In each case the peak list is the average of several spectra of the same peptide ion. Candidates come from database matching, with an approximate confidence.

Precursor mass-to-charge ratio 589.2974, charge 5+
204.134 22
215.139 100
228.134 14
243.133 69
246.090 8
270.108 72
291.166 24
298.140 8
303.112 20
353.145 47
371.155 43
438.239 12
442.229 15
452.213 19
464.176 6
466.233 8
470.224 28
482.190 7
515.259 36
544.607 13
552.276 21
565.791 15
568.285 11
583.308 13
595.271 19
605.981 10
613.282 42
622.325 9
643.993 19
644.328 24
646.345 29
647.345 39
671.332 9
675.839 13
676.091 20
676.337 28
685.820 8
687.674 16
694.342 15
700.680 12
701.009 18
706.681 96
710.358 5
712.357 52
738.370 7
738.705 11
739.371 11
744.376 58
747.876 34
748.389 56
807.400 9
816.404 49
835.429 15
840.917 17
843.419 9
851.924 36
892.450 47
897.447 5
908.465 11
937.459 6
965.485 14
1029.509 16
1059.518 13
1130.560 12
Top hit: LEPGDTVLGMNLAHGGHLTHGSPVNFSGK
Chance of being right: 0.99
Modified residues: none; Intensity explained: 76%; Bonds covered: 19 of 28; Species: Escherichia coli; Residues whose order the peaks leave open: L1-E2, P3-T6, G15-H17, S22-V24, G28-K29
Peaks accounted for:
ion	m/z
y2+	204.134
a2+	215.139
int(NL)	228.134
b2+	243.133
int(MN)	246.090
int(PGD)	270.108
y3+	291.166
int(GMN)	303.112
int(PGDT)	371.155
y4+	438.239
int(PGDTV)	470.224
y10++	515.259
y16+++	544.607
y5+	552.276
y17+++	568.285
int(PGDTVL)	583.308
b6-H2O+	595.271
y18+++	605.981
b6+	613.282
y12++	622.325
y19+++	643.993
y19+++ 13C	644.328
y20+++	687.674
b7-H2O+	694.342
y21+++	706.681
y14-H2O++	710.358
b7+	712.357
y22+++	744.376
y15++	747.876
y15++ 13C	748.389
y16++	816.404
y8+	835.429
y17++	851.924
y9+	892.450
y18++	908.465
y19++	965.485
y10+	1029.509
y21++	1059.518
y11+	1130.560

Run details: The biological material was derived from Escherichia coli. Ion dissociation was performed by HCD.